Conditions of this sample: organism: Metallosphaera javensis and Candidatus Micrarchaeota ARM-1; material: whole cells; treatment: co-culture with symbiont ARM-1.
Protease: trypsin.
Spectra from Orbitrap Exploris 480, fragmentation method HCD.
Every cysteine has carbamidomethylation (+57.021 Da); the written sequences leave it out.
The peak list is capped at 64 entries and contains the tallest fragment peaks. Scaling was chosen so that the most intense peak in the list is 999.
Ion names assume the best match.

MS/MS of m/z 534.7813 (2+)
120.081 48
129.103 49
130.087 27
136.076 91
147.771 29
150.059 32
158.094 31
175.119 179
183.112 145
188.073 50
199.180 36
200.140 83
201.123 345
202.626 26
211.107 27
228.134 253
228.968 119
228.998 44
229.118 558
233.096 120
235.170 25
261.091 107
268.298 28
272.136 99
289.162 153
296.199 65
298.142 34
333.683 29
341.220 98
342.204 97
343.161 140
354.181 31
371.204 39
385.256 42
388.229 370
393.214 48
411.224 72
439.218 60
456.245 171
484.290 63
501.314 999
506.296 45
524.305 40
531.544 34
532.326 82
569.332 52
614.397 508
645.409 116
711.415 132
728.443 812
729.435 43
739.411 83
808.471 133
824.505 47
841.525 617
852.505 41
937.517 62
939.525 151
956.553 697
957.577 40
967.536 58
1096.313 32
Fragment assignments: 120.081 (imm(F)), 136.076 (imm(Y)), 158.094 (y_1-NH3), 175.119 (y_1), 233.096 (a_2), 261.091 (b_2), 385.256 (y_3), 532.326 (y_4), 645.409 (y_5), 808.471 (y_6), 937.517 (y_7)
Top candidate: MEYLFPIR
Certainty: fairly confident
Molecular formula: C51H77N11O12S; Calculated mass: 1067.5474 Da; Precursor error: +0.6 ppm; Explained intensity: 11%; Bonds covered: 6 of 7; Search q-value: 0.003; Observed mass: 1067.548 Da